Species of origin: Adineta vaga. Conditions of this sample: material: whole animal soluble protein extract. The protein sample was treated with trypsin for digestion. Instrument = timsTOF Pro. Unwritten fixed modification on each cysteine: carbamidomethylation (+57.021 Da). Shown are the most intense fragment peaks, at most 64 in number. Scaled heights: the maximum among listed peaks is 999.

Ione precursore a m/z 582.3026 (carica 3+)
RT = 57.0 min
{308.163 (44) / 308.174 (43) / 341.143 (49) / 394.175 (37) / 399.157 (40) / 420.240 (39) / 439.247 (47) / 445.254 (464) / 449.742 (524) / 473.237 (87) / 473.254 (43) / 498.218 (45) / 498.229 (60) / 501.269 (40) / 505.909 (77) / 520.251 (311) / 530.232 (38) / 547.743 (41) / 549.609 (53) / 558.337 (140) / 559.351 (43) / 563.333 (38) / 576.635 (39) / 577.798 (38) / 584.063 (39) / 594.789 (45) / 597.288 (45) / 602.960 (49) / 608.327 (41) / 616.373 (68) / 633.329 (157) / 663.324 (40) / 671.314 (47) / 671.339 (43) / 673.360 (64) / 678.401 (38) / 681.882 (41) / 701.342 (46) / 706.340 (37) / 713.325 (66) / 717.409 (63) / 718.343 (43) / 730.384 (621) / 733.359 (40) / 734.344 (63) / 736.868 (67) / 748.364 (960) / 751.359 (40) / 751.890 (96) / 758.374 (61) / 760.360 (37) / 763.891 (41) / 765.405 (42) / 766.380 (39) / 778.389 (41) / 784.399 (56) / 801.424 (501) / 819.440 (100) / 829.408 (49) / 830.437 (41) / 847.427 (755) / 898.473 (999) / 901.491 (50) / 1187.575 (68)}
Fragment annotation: b6-H2O++ (308.163) | b3 (308.174) | int. PAGD (341.143) | y5 (445.254) | y10++ (449.742) | b5 (520.251) | y6 (558.337) | parent-NH3+++ (576.635) | b6 (633.329) | y7 (673.360) | y8 (730.384) | b7 (748.364) | y9-NH3 (784.399) | y9 (801.424) | a8 (819.440) | b8-H2O (829.408) | b8 (847.427) | y10 (898.473) | b12 (1187.575)
Suggested sequence: HIGPDIDVPAGDIGVGGR
How sure: 99%
Could also be: -
Elemental formula: C75H121N23O25; Theoretical neutral mass: 1743.8904 Da; Precursor error: -2.5 ppm; Matched intensity: 73%; Backbone bonds with an ion: 10 of 17; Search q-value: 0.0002; Order not fixed by the main ion series: H1-G3, P4-D5, G14-R18